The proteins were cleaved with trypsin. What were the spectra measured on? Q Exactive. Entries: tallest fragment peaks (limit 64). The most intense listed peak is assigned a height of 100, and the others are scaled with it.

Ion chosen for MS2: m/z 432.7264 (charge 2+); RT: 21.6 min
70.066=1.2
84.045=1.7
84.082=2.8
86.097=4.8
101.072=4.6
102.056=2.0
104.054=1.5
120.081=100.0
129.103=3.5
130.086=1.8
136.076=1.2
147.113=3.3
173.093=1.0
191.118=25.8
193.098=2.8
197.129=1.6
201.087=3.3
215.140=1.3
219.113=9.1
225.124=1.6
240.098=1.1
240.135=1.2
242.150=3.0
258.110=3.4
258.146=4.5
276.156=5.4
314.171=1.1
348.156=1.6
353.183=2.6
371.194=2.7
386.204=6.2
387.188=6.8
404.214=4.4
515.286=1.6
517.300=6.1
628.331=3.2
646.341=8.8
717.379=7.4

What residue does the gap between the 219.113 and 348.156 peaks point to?
Here the gap is 129.043, a match for glutamate (E) with its residue mass of 129.043.

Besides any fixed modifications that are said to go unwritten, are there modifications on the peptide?
Negative.

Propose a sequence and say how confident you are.
  FAEIQEK [confident, 99%]

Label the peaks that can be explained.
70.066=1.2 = unknown
84.045=1.7 = immonium E-H2O
84.082=2.8 = immonium K-NH3
86.097=4.8 = immonium L/I
101.072=4.6 = immonium Q
102.056=2.0 = immonium E
104.054=1.5 = unknown
120.081=100.0 = immonium F
129.103=3.5 = y1-H2O+
130.086=1.8 = y1-NH3+
136.076=1.2 = unknown
147.113=3.3 = y1+
173.093=1.0 = internal AE-CO
191.118=25.8 = a2+
193.098=2.8 = unknown
197.129=1.6 = unknown
201.087=3.3 = internal AE
215.140=1.3 = unknown
219.113=9.1 = b2+
225.124=1.6 = unknown
240.098=1.1 = internal QE-H2O
240.135=1.2 = unknown
242.150=3.0 = internal IQ
258.110=3.4 = internal QE
258.146=4.5 = y2-H2O+
276.156=5.4 = y2+
314.171=1.1 = internal AEI
348.156=1.6 = b3+
353.183=2.6 = internal EIQ-H2O
371.194=2.7 = internal EIQ
386.204=6.2 = y3-H2O+
387.188=6.8 = y3-NH3+
404.214=4.4 = y3+
515.286=1.6 = unknown
517.300=6.1 = y4+
628.331=3.2 = y5-H2O+
646.341=8.8 = y5+
717.379=7.4 = y6+

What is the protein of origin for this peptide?
Elongation factor 1-alpha (TEF1, A0A2H3GTB6, Gibberella zeae), residues 371 to 377 (shared; other genes: 1).

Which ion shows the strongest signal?
The identity of the m/z 120.081 peak is immonium F: the immonium ion of phenylalanine.

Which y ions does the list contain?
y1, y2, y3, y4, y5 and y6.

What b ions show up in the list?
b2 and b3.